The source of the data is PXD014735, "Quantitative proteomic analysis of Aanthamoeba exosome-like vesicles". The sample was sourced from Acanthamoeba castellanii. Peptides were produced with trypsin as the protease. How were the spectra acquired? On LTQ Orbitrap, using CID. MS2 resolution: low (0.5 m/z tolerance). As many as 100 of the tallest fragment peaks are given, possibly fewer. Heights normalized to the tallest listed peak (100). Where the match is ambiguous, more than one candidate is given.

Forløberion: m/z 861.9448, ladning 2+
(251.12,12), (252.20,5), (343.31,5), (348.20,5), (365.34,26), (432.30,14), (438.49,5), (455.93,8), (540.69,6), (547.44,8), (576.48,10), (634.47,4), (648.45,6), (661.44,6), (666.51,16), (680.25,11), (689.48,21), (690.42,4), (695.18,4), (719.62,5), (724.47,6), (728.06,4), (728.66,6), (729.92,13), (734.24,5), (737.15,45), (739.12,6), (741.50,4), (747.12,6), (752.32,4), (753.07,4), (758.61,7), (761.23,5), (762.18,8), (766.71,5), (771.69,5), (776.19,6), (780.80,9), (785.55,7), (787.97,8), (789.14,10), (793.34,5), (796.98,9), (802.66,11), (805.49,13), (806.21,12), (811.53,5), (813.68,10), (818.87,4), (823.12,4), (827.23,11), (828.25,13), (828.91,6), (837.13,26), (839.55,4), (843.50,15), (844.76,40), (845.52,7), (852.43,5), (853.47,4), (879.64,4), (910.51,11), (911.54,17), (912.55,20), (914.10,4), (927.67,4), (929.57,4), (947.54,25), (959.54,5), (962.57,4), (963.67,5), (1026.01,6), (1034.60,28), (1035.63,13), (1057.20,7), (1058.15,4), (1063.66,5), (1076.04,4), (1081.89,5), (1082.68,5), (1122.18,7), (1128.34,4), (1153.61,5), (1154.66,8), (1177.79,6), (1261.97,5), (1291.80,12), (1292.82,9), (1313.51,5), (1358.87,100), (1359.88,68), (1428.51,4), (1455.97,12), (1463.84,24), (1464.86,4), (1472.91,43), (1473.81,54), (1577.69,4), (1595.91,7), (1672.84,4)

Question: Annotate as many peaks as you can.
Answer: y4 432.30, y5 547.44, y6 648.45, y8 947.54, y9 1034.60, y12 1358.87, y12^2 680.25, y13 1472.91, y13^2 737.15, y14^2 805.49, b2 251.12, b3 365.34, b5 576.48, b6 689.48, b8 962.57, b11 1291.80, b13 1463.84, b14^2 789.14, y8-H2O 929.57, b3-NH3 348.20, b7-H2O 758.61, a6 661.44, b6 iso1 690.42, y9 iso1 1035.63, b11 iso1 1292.82, y12 iso1 1359.88, b13 iso1 1464.86

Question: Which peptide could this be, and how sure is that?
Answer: LHNPNLSWLTDGDLK
Estimated probability: 99%
Alternative assignments: none in contention

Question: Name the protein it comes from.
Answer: GM2activator protein (ACA1_091540, L8GII7), residues 177 to 191.